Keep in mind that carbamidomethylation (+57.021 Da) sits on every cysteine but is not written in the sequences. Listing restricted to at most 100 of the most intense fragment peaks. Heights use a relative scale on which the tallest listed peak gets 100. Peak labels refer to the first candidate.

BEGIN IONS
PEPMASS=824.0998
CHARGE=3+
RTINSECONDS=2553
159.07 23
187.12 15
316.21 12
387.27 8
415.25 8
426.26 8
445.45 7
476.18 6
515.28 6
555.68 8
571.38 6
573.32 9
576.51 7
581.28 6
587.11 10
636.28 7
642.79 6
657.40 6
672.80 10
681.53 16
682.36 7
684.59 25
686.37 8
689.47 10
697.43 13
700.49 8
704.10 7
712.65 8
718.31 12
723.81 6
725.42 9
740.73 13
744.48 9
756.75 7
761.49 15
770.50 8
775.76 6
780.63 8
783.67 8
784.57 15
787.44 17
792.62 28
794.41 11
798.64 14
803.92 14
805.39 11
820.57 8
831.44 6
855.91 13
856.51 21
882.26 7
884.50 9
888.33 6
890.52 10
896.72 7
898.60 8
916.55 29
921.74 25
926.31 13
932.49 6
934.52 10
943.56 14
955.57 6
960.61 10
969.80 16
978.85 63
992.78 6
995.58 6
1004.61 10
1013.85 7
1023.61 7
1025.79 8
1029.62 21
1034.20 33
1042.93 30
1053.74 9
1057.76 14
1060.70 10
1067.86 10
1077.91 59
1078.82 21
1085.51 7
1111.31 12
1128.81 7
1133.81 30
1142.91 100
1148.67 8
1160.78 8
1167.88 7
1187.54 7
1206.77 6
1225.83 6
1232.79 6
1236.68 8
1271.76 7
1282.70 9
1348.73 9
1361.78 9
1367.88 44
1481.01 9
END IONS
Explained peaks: 187.12 -> b2, 316.21 -> b3, 387.27 -> b4, 445.45 -> y4, 515.28 -> b5, 573.32 -> y5, 684.59 -> y12++, 686.37 -> y6, 770.50 -> y7-NH3, 787.44 -> y7, 798.64 -> y14++, 855.91 -> y15++, 898.60 -> y8-H2O, 916.55 -> y8, 921.74 -> y16++, 978.85 -> y17++, 1004.61 -> b18-H2O++, 1029.62 -> y9, 1042.93 -> y18++, 1077.91 -> b19++ or y19++, 1085.51 -> b10-H2O, 1133.81 -> y20-H2O++, 1142.91 -> y20++, 1367.88 -> y12, 1481.01 -> y13
Sequences that fit:
- SVEAQNMDDLPKLIETLQQVAK	0.99
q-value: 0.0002
Neutral mass: 2469.278 Da

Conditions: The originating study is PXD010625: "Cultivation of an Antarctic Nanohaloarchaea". Sample details: run type: fraction series; organism: Candidatus Nanohaloarchaeum antarcticus with Halorubrum lacusprofundi (enrichment co-culture); material: cells (whole cell protein extract); extract: SDS-PAGE gel slice, in-gel trypsin digest; fraction: gel slice 95-175 kDa. Protein cleavage by trypsin. MS used: Orbitrap Fusion Lumos. Fragment m/z values are accurate only to about 0.5.